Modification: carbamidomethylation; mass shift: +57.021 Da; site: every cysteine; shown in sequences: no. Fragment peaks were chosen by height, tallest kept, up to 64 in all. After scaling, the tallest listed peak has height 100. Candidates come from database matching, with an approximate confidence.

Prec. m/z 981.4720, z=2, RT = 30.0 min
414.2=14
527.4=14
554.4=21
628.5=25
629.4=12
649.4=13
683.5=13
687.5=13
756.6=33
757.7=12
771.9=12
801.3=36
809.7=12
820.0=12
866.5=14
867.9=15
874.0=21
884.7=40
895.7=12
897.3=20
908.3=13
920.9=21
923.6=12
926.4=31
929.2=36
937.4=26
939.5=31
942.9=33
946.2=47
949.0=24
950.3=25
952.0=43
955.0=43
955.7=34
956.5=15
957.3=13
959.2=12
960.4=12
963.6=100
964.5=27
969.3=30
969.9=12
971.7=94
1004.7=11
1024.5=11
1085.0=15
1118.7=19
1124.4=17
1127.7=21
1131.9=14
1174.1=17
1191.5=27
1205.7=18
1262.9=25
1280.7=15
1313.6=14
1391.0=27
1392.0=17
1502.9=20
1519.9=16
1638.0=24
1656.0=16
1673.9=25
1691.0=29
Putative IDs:
1. ETLVEQGSFSQQNGGQPR (very strong, 99%)
Calculated monoisotopic mass: 1960.9239 Da; Mass error: +2.8 ppm; Order not fixed by the main ion series: E1-V4, N13-Q16, P17-R18
Fragment assignments:
  971.7 y(9)
  884.7 y(8)
  756.6 y(7)
  1691.0 b(16)
  1391.0 y(13)
  1262.9 y(12)
  1673.9 b(16)-NH3
  628.5 y(6)
  1502.9 y(14)-NH3
  1118.7 y(10)
  1205.7 y(11)
  1392.0 y(13) 13C
  1519.9 y(14)
  683.5 b(6)-NH3
  629.4 y(6) 13C

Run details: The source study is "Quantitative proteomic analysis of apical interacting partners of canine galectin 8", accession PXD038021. The sample originates from Canis lupus familiaris. Sample details: treatment: GST-galectin 8 pull-down; extract: apical biotinylation and two-step affinity purification. Cleaved with trypsin. The instrument in this experiment was LTQ Orbitrap Elite; ions were fragmented by CID. MS2 resolution: low (0.5 m/z tolerance).